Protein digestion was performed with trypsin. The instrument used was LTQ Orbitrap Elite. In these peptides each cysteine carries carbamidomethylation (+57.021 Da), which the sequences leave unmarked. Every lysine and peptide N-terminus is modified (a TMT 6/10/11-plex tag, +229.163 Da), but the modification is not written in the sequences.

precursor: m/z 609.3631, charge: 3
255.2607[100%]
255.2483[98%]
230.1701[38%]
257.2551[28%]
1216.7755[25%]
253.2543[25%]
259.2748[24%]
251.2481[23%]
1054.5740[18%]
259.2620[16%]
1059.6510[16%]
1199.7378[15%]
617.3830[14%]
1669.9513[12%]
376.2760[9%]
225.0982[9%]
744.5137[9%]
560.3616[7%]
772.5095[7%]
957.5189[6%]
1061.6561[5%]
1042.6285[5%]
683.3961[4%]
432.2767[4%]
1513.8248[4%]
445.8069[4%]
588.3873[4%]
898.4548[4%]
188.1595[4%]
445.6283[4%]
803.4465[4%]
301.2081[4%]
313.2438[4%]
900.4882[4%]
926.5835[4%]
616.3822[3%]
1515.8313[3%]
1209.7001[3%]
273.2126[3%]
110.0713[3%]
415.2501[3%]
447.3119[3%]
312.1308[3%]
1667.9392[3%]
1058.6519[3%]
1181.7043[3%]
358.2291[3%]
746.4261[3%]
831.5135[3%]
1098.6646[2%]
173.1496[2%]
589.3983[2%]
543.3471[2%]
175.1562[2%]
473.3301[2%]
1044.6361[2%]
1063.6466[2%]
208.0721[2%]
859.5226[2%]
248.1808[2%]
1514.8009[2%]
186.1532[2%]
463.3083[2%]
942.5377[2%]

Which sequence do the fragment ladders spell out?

The precursor appears at m/z 609.3631 with charge 3+; its neutral mass is 1825.067 Da.

y series read C-terminus first; origin at water plus a proton (19.018):
y1 376.2760: +357.2582 = K(+229.16)
y2 463.3083: +87.0323 = S
y3 560.3616: +97.0533 = P
y4 617.3830: +57.0214 = G
y5 746.4261: +129.0431 = a gap consistent with E
y6 803.4465: +57.0204 = G
y8 957.5189: +154.0724 = possibly G + P (order not shown)
y9 1054.5740: +97.0551 = P
Subtract the last y ion from the whole peptide (MH+): 771.50 = residues not identified by this step

With a proton (1.007) as the starting point, the b ladder from the N-terminus reads:
b1 301.2081: +300.2008 = A with the terminal +229.16
b2 358.2291: +57.0210 = G
b3 415.2501: +57.0210 = G
b4 772.5095: +357.2594 = K(+229.16)
b6 926.5835: +154.0740 = possibly G + P (order not shown)
b(n) 1209.7001: +283.1166 = possibly P + W (order not shown)

Given the precursor mass, the b ion at 926.5835 and the y ion at 957.5189 break bonds that are 57.02 apart: G
Given the precursor mass, the b ion at 926.5835 and the y ion at 803.4465 break bonds that are 97.05 apart: P

Result: AGGKPGPG{129.0431}GPSK, incomplete where a mass is shown.

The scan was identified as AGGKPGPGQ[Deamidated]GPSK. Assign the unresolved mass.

Q[Deamidated] weighs 129.043, for the gap of 129.0431.
Its calculated mass is 1825.067 Da, and the precursor gives 1825.067.

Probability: 0.99
Peak labels: 230.1701 is tag ion | 273.2126 is a1 | 301.2081 is b1 | 358.2291 is b2 | 376.2760 is y1 | 415.2501 is b3 | 463.3083 is y2 | 560.3616 is y3 | 617.3830 is y4 | 744.5137 is a4 | 746.4261 is y5 | 772.5095 is b4 | 803.4465 is y6 | 926.5835 is b6 | 957.5189 is y8 | 1054.5740 is y9 | 1181.7043 is a9 | 1209.7001 is b9